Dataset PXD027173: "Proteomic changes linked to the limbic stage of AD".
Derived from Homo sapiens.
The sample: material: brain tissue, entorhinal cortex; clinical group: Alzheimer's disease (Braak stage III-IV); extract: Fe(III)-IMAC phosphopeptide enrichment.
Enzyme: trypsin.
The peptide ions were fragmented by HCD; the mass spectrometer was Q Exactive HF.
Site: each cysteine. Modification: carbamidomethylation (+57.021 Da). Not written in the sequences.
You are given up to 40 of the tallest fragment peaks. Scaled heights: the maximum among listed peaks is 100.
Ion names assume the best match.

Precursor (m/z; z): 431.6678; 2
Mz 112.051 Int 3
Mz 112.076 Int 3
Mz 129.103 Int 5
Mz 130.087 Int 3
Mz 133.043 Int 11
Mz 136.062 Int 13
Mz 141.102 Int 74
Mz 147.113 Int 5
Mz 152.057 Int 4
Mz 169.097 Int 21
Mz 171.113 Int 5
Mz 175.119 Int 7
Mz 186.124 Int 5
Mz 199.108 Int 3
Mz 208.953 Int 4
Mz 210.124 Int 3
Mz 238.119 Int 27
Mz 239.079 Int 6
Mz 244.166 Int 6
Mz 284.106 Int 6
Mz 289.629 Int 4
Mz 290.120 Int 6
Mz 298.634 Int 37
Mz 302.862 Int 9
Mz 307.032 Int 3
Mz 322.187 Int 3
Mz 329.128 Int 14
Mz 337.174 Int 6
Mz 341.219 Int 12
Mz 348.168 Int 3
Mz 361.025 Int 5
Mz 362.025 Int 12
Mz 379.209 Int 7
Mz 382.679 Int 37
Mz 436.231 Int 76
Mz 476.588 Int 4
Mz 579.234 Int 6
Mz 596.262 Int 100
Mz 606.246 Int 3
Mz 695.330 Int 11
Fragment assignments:
C(cam) immonium	133.04
b2-H3PO4	169.10
y1	175.12
a2	239.08
y5-NH3++	290.12
y5++	298.63
y2	322.19
b3-H3PO4	329.13
y6++	348.17
y3	379.21
parent-H3PO4++	382.68
y4	436.23
y5-NH3	579.23
y5	596.26
y6	695.33
Ranked matches:
1. S[Phospho]VCGGFR | near certain
Modified residues: phosphorylation on S1; Explained intensity: 61%; Backbone bonds with an ion: 6 of 6; Measured neutral mass: 861.321 Da